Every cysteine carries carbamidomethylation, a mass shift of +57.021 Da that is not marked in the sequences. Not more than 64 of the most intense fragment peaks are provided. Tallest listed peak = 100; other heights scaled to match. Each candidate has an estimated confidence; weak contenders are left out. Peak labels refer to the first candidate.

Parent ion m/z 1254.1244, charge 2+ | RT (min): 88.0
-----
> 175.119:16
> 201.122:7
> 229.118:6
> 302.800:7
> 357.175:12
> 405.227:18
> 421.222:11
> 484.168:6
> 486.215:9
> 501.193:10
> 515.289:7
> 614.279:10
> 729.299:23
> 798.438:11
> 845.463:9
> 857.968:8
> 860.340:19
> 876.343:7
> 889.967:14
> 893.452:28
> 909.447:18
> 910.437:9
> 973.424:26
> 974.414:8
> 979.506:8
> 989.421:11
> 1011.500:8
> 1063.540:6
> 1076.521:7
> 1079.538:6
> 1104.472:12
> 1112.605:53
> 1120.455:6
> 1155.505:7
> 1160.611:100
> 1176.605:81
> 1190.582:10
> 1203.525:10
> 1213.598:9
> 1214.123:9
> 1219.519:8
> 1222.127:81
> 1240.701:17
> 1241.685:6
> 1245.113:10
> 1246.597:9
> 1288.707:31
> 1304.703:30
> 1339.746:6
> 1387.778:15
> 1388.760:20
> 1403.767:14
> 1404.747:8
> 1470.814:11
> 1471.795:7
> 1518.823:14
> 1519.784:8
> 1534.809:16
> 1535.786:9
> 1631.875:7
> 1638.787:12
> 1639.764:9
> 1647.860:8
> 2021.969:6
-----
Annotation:
- y1, 175.119
- y3, 405.227
- y7, 893.452
- y9, 1063.540
- y10, 1160.611
- y11, 1288.707
- y12, 1387.778
- y13, 1518.823
- y14, 1631.875
- y15++, 889.967
- y18++, 1011.500
- b2, 229.118
- b3, 357.175
- b4, 486.215
- b6, 614.279
- b7, 729.299
- b8, 876.343
- b9, 989.421
- b10, 1120.455
- b11, 1219.519
- y15-CH4SO++, 857.968
- y18-CH4SO++, 979.506
- a2, 201.122
- p-H2O++, 1245.113
Sequence: DIQEGADM(+15.99)LMVKPGLPYLDMVR 45% / DIQEGADMLMVKPGLPYLDM(+15.99)VR 35% / DIQEGADMLM(+15.99)VKPGLPYLDMVR 20%
Too few site-determining ions to place the modification firmly.
Observed mass: 2506.234 Da

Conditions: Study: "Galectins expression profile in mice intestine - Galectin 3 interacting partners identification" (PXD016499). The biological source of the sample is Mus musculus. Experimental condition: strain: C57BL/6; material: jejunum enterocytes. Proteins were subjected to digestion with trypsin. Fragmentation: HCD.